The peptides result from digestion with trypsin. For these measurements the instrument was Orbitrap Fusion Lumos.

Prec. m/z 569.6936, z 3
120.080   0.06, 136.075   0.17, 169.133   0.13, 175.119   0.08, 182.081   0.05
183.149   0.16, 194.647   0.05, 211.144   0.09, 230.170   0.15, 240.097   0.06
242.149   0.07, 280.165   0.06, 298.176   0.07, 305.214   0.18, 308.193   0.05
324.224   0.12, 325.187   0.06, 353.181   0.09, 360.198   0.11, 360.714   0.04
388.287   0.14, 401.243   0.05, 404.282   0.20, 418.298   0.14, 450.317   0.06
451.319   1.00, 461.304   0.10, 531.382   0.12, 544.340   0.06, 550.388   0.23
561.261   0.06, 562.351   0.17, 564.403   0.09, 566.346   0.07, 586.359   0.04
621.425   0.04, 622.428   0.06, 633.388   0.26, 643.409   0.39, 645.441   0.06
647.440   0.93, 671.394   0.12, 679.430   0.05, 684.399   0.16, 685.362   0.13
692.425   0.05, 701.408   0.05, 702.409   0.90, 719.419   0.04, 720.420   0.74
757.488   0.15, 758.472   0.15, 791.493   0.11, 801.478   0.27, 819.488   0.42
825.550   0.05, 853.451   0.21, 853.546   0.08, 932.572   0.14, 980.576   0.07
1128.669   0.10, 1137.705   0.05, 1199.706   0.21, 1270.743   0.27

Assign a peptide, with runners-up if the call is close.
1. (+304.21)-VGTASVLQPVK(+304.21)	high, 99%

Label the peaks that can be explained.
242.149 = internal LQ | 305.214 = whole tag | 324.224 = y3++ | 325.187 = internal QPV | 404.282 = b1 | 451.319 = y1 | 461.304 = b2 | 544.340 = b3-H2O | 550.388 = y2 | 562.351 = b3 | 633.388 = b4 | 647.440 = y3 | 692.425 = a5 | 702.409 = b5-H2O | 720.420 = b5 | 757.488 = y4-H2O | 758.472 = y4-NH3 | 791.493 = a6 | 801.478 = b6-H2O | 819.488 = b6 | 932.572 = b7

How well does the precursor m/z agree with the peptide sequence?
theoretical_mz=569.6935; error=+0.1 ppm.

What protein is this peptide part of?
Transcriptional regulator QRICH1 (Qrich1, Q3UA37), residues 237 to 247.